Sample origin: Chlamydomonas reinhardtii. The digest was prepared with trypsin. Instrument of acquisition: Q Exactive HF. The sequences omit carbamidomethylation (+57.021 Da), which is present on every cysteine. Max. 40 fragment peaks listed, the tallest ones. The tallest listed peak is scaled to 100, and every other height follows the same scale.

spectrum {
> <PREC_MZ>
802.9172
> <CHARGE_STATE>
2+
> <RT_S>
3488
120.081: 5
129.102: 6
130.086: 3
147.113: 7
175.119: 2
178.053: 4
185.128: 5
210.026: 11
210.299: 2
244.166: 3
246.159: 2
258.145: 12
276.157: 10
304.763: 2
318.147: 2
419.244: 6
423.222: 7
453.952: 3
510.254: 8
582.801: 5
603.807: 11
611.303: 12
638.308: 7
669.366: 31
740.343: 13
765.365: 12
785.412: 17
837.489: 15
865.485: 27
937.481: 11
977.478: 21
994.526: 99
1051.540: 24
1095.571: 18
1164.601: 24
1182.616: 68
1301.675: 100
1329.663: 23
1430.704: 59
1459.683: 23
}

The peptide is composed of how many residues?
The peptide is 14 residues long.

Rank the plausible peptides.
IAVDRNPVETSFEK (prob. 0.99)

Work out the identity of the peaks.
120.08 [imm F], 129.10 [y1-H2O], 130.09 [y1-NH3], 147.11 [y1], 185.13 [b2], 258.15 [y2-H2O], 276.16 [y2], 423.22 [y3], 510.25 [y4], 582.80 [b11-H2O 2+], 603.81 [y10 2+], 611.30 [y5], 669.37 [b6], 740.34 [y6], 837.49 [a8], 865.49 [b8], 994.53 [b9], 1095.57 [b10], 1164.60 [b11-H2O], 1182.62 [b11], 1301.68 [a12], 1329.66 [b12]

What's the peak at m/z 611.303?
It is y5 at m/z 611.303: the last 5 residues (TSFEK), charge 1+.

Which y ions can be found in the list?
y1, y2, y3, y4, y5, y6 and y10.

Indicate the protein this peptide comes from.
Photosystem I P700 chlorophyll a apoprotein A1 (psaA, P12154), residues 15 to 28.